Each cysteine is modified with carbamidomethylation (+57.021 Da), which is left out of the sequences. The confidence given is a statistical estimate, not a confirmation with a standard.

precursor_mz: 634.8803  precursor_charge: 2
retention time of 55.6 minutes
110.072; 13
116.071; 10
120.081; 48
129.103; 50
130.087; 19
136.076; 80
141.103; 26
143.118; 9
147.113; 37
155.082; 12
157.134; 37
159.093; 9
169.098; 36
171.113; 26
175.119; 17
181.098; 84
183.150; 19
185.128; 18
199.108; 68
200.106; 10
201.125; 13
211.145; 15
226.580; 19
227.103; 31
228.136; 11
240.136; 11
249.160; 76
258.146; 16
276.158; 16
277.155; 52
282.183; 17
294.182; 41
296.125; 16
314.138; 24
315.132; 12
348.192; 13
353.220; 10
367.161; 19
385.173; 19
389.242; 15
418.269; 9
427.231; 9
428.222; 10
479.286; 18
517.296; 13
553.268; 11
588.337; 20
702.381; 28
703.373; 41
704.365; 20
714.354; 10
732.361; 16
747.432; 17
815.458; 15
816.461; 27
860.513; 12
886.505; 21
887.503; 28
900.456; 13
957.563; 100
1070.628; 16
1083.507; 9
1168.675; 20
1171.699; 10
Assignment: PTLPLLTDSALK
Certainty: 0.99
Mods: none
Formula: C58H101N13O18
Error: +5.7 ppm
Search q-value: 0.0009
Order not fixed by the main ion series: L6-D8, S9-L11
Peak identities: y1 (147.113), y4 (418.269), y7 (747.432), y8 (860.513), y9 (957.563), y9(2+) (479.286), y11 (1171.699), b2 (199.108), y1-H2O (129.103), y1-NH3 (130.087), b2-H2O (181.098), b3-H2O (294.182), a2 (171.113)

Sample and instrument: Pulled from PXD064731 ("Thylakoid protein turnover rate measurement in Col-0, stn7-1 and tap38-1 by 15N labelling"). This sample is of Arabidopsis thaliana origin. The study asks how state transitions affect thylakoid protein turnover in Arabidopsis. In vivo 15N labelling was used to measure turnover rates in wild type Col-0 and in stn7-1 and tap38-1 knockout mutants, which are locked in State I and State II respectively. Only two wild-type runs, at labelling time points T0 and T1, are present here. Conditions of this sample: strain: Col-0; genotype: wild type; treatment: 15N metabolic labelling. Proteolysis was carried out with trypsin. Spectra from Orbitrap Exploris 240, fragmentation method HCD.